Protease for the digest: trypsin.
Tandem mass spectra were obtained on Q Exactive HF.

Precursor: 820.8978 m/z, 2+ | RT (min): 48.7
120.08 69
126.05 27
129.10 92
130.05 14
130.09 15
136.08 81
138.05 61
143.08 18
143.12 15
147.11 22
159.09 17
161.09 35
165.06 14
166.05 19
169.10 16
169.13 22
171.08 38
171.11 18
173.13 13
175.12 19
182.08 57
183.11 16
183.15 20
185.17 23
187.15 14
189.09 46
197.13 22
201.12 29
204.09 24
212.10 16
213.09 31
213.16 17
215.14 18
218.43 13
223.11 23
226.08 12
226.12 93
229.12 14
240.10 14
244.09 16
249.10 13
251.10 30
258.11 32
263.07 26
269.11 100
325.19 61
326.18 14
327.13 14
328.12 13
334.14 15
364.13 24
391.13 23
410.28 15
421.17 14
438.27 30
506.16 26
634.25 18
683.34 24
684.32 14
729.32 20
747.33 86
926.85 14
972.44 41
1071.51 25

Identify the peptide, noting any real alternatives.
1. M[+15.9949]DQDKLPQVISTSY (prob. 0.99)

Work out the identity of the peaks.
imm(Y) = 136.08, y1 = 182.08, y2-H2O = 251.10, b2 = 263.07, y2 = 269.11, int. PQV = 325.19, b3-CH4SO = 327.13, b3 = 391.13, int. LPQV = 438.27, b4 = 506.16, b5 = 634.25, b6-CH4SO = 683.34, b6-H2O = 729.32, b6 = 747.33, b8 = 972.44, b9 = 1071.51

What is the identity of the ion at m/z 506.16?
What appears at m/z 506.16 is b4, namely the first 4 residues (MDQD), charge 1+.